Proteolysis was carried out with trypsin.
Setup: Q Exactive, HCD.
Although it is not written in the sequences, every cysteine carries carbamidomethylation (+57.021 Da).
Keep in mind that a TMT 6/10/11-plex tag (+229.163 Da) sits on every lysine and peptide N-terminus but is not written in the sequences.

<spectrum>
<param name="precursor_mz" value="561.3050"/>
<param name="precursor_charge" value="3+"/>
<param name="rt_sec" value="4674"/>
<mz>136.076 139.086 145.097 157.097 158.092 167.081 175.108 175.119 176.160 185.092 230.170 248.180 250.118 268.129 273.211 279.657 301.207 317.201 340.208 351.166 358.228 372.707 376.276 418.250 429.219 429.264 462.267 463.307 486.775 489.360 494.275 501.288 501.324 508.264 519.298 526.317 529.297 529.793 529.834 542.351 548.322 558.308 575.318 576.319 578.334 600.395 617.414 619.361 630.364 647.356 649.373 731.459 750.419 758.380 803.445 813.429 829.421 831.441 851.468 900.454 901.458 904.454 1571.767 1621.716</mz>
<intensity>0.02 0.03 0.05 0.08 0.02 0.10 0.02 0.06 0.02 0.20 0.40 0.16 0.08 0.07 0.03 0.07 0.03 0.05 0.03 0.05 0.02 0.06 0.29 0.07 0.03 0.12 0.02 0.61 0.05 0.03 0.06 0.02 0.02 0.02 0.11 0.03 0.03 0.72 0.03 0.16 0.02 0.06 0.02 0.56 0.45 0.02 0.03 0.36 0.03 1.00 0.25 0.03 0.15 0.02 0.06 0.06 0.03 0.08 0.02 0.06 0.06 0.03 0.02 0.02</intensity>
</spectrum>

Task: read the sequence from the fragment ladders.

Converting the precursor at m/z 561.3050 (3+) to neutral mass gives 1680.893 Da.

The y ions, taken from the C-terminus, build up from water plus a proton (19.018):
y1 376.276: +357.258 = K(+229.16)
y2 463.307: +87.031 = S
y3 578.334: +115.027 = D
y4 649.373: +71.039 = A
y5 750.419: +101.046 = T
y6 851.468: +101.049 = T
Beyond the last y ion, up to the whole peptide (MH+): 830.43 = residues not identified by this step

The b ladder begins at 1.007 (a proton) and is read from the N-terminus:
b1 317.201: +316.194 = S with the terminal +229.16
b2 418.250: +101.049 = T
b3 519.298: +101.048 = T
b4 576.319: +57.021 = G
b5 647.356: +71.037 = A
b7 831.441: +184.085 = a gap that could be P + S

Combined: STTGA<gap 184.085>TTADSK. These steps give only the mass of each gap.

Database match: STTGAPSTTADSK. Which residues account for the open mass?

184.085 = PS (calculated 184.085)
Total: 1680.894 Da calculated, 1680.893 Da from the precursor.

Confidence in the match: very high
Ion assignments: 157.097: int. PS-CO; 167.081: int. PS-H2O; 185.092: int. PS; 230.170: tag ion; 317.201: b1; 376.276: y1; 418.250: b2; 463.307: y2; 501.288: b3-H2O; 519.298: b3; 548.322: a4; 558.308: b4-H2O; 576.319: b4; 578.334: y3; 619.361: a5; 647.356: b5; 649.373: y4; 750.419: y5; 803.445: a7; 813.429: b7-H2O; 831.441: b7; 851.468: y6